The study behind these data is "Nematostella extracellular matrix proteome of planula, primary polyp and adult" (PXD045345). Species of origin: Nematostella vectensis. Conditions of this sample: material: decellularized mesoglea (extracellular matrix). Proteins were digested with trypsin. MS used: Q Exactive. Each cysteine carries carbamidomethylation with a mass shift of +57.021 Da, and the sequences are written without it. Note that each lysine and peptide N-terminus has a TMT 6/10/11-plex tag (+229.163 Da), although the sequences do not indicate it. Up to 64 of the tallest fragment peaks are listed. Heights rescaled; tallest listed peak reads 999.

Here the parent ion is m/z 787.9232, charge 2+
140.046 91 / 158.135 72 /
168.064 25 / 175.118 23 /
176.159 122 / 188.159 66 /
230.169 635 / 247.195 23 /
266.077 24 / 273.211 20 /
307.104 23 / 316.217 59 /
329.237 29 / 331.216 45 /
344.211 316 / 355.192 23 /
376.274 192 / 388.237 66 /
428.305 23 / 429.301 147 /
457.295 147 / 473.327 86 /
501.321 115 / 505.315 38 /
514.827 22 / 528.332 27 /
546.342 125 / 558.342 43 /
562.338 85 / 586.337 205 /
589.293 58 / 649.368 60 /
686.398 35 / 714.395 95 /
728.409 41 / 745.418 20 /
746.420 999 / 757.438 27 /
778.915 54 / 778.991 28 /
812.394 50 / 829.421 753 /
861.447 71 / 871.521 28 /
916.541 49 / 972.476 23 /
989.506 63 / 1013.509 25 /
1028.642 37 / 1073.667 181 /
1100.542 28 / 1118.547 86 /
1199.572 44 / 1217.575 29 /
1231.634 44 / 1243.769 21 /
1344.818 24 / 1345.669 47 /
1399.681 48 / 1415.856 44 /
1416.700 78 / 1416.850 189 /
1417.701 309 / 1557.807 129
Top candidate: NIEQDPSGEK - 0.99
Chemical formula: C61[13C]8H113N15[15N]2O24
Mass error: -2.2 ppm
Share of listed intensity explained: 64%
Bond coverage: 9 of 9
Marked peaks: cleaved tag (230.169); a1 (316.217); b1 (344.211); y1 (376.274); a2 (429.301); b2 (457.295); y2 (505.315); a3 (558.342); y3 (562.338); b3 (586.337); y4 (649.368); a4 (686.398); b4 (714.395); y5-H2O (728.409); y5 (746.420); precursor-H2O++ (778.915); b5-NH3 (812.394); b5 (829.421); y6 (861.447); y7-NH3 (972.476); y7 (989.506); b7 (1013.509); y8-H2O (1100.542); y8 (1118.547); b9 (1199.572); y9 (1231.634)